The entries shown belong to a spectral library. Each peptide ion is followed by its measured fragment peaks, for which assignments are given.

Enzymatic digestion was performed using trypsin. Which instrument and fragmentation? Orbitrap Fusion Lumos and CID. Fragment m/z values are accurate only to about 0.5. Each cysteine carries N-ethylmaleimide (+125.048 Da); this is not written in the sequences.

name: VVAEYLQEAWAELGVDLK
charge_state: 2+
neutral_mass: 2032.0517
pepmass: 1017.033
Product m/z	Relative intensity	annotation
531.24	54.8	y5
587.10	42.6
644.19	50.5	y6
773.21	62.0	y7
844.40	85.3	y8
860.48	36.7
878.22	51.8
879.16	39.1
886.49	43.0
890.53	35.4
897.08	41.9
901.09	100.0
914.95	40.1
918.52	41.0
924.01	40.1
925.21	35.2
928.00	43.8
932.36	55.8	b8
936.84	50.1
938.81	47.7
944.90	34.4
946.01	40.3
950.09	47.2
951.26	35.6
961.15	53.2
966.34	34.5
972.86	44.9
978.48	38.7
984.08	46.1
986.18	49.9
987.13	54.7
991.10	36.1
995.10	52.1
998.67	40.1
999.47	39.9
1003.03	44.5
1030.20	64.5
1039.83	42.4
1055.24	37.5
1076.00	62.4
1082.16	36.3
1091.43	38.1
1098.18	38.5
1101.23	78.7
1131.39	42.4
1161.65	38.3
1189.55	69.3	b10
1195.76	50.7
1198.27	39.6
1217.52	45.0
1230.60	55.6	y11
1234.57	41.1
1260.42	64.4	b11
1274.70	44.3
1278.09	52.6
1308.42	38.4
1329.71	54.0
1347.54	50.0
1351.50	59.7
1358.73	49.8	y12
1389.60	35.5	b12
1403.84	34.9
1502.65	38.6	b13
1658.76	47.0	b15
Confidence: 99%

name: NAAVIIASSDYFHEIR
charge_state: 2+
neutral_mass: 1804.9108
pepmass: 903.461
Product m/z	Relative intensity	annotation
356.02	17.9	b4
469.19	12.8	b5
528.30	19.3
553.88	32.2	y4
570.80	12.5
573.71	14.3
625.19	16.1	a7
627.26	13.1
636.46	14.1
668.55	11.4
701.09	24.9	y5
705.81	21.2
725.57	14.6
739.77	16.9
754.24	19.2
756.11	12.8
757.36	17.5
762.47	23.3
775.31	21.6	y13^2
779.31	14.7
788.52	15.6
789.58	44.5
790.32	16.0
795.03	16.5
803.44	20.6
808.97	18.7
810.03	18.7
810.80	22.5	y14^2
811.78	14.1
812.77	67.9
814.83	11.5
822.22	19.7
823.93	14.0
853.64	12.9
857.56	16.3
859.12	15.9
860.61	14.3
864.14	17.5	y6
865.27	14.1
867.04	14.8
867.84	18.2
875.14	16.7
880.54	16.0
882.10	11.4
885.37	100.0
893.85	20.5
894.59	14.6	p-H2O^2
922.34	26.3
942.25	22.3	b10
979.26	16.8	y7
997.09	20.2
1066.30	32.4	y8
1105.68	17.3
1153.38	86.1	y9
1162.33	11.5
1191.56	11.8
1224.65	80.9	y10
1235.66	19.1
1252.56	11.6	b12
1337.60	89.4	y11
1389.81	19.4
1450.61	34.6	y12
1518.53	16.5	b14
1532.68	12.5	y13-NH3
Confidence: 99%

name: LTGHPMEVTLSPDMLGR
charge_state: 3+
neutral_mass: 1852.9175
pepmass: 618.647
Product m/z	Relative intensity	annotation
344.71	31.1	y6^2
345.42	3.4
388.20	15.7	y7^2
433.19	4.8	b8^2
444.63	5.2	y8^2
474.47	5.3
475.13	4.1
476.27	6.5	y4
483.70	11.5	b9^2
495.32	6.5	y9^2
503.95	10.3
504.87	10.2
509.21	3.1
518.03	7.8
519.01	4.7
522.20	6.5
526.34	9.1
527.32	6.4
531.22	35.3	b10-H2O^2
538.66	3.3
540.28	46.6	b10^2
547.57	30.9	y15^3
560.79	5.9
562.04	3.2
565.66	10.8
569.43	9.7
574.59	49.0
575.99	3.6
583.69	87.4	b11^2
587.21	4.0
591.19	6.3	y5
592.78	4.8
597.95	3.6
605.09	7.3
605.80	3.2
606.46	11.0
607.14	3.4
609.59	9.5	y11^2
612.53	17.0	p-H2O^3
631.41	4.2
632.32	6.8	b12^2
688.01	100.0	y6
689.23	19.6
715.04	3.4
717.99	5.5
719.27	6.1
733.22	5.5
734.41	5.0
765.94	3.4
775.19	56.8	y7
776.23	8.9	y7 M+1
797.21	3.1
846.94	3.6
865.39	11.5	b8
866.29	7.4	b8 M+1
888.25	6.2	y8
962.08	5.9
966.39	7.4	b9
980.05	6.0
981.22	20.4
1079.34	4.2	b10
1090.49	3.5
1094.31	9.8
1166.82	10.6
Confidence: 99%

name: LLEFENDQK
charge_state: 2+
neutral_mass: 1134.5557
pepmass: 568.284
Product m/z	Relative intensity	annotation
199.20	16.1	a2
227.17	24.2	b2
243.12	2.2
244.23	9.6
257.27	2.6
258.07	4.0	y2-NH3
258.90	2.8
272.17	2.3
275.13	6.2	y2
356.26	13.5	b3
390.23	5.1	y3
428.90	2.5
437.48	4.9
439.89	2.2
446.19	8.3	y7-H2O^2
447.22	2.7
455.13	10.0	y7^2
475.34	2.5
483.07	2.2
484.01	2.6
487.03	2.4
497.20	3.5
503.18	5.4	b4
504.01	12.2	y4
511.78	7.8
515.12	2.7
519.05	2.7
523.44	2.4
533.13	3.0
540.01	4.4
541.03	2.5
545.38	5.4
547.62	4.5
550.18	30.5
551.03	9.4
551.93	2.1
553.06	2.2
555.01	2.2
559.10	26.0	p-H2O^2
559.92	7.0
632.16	8.6	b5
633.05	12.4	y5
652.09	4.8
659.13	2.3
726.81	2.3
744.79	2.4
745.68	3.2
776.98	2.1
780.07	47.0	y6
837.28	2.8
844.36	2.3	b7-NH3
861.14	15.6	b7
861.89	3.4
864.06	3.8
891.15	6.1
892.19	16.1	y7-NH3
894.41	3.2
909.21	100.0	y7
910.27	3.6	y7 M+1
949.34	2.5
979.53	2.3
989.27	3.0	b8
990.40	2.7
1022.44	5.8	y8
Confidence: 99%